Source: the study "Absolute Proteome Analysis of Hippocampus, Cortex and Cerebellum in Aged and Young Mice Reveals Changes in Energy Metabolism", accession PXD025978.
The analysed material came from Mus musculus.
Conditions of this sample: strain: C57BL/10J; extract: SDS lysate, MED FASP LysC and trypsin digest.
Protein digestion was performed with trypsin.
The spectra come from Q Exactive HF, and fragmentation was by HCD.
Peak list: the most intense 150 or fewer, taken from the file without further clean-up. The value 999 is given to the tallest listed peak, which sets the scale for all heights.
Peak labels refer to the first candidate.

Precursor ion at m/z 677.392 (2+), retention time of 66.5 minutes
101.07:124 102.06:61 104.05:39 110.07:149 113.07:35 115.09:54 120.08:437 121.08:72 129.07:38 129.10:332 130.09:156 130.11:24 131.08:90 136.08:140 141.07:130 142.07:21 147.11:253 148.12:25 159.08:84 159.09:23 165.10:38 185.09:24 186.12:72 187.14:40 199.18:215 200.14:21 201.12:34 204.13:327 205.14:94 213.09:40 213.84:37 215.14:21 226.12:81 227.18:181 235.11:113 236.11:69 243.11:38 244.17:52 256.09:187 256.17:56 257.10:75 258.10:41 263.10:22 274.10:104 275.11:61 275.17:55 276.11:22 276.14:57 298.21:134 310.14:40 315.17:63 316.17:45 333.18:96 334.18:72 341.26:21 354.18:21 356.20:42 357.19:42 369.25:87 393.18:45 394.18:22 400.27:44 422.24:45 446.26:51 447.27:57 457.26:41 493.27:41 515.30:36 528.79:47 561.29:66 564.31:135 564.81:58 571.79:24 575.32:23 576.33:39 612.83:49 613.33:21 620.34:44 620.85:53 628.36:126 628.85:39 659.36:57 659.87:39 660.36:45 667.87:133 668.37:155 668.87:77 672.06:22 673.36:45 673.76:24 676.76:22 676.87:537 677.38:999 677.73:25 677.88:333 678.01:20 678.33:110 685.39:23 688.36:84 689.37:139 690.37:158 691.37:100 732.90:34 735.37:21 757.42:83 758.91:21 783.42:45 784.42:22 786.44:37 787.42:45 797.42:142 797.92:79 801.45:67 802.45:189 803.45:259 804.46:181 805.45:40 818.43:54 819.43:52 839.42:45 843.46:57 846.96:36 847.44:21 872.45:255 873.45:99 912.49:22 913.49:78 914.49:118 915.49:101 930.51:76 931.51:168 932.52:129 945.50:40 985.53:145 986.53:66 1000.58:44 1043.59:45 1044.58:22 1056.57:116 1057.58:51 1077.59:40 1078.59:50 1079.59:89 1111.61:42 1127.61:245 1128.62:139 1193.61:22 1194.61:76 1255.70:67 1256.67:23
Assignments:
147.11,y1
244.17,y2
400.27,y3
515.30,y4
757.42,y6
872.45,y7
985.53,y8
493.27,y8++
1056.57,y9
528.79,y9++
1127.61,y10
564.31,y10++
620.85,y11++
227.18,b2
298.21,b3
369.25,b4
129.10,y1-H2O
130.09,y1-NH3
199.18,a2
341.26,a4
256.17,LAA internal
102.06,E immonium
130.11,y1-H2O 13C
148.12,y1 13C
564.81,y10++ 13C
873.45,y7 13C
986.53,y8 13C
1057.58,y9 13C
1128.62,y10 13C
Shortlist:
- LLAAIDEIDRPK: 99%
Mods: none | Intensity explained: 24% | Backbone bonds with an ion: 10 of 11 | Source protein: Syndetin (Vps50, Q8CI71) | Residues whose order the peaks leave open: E7-I8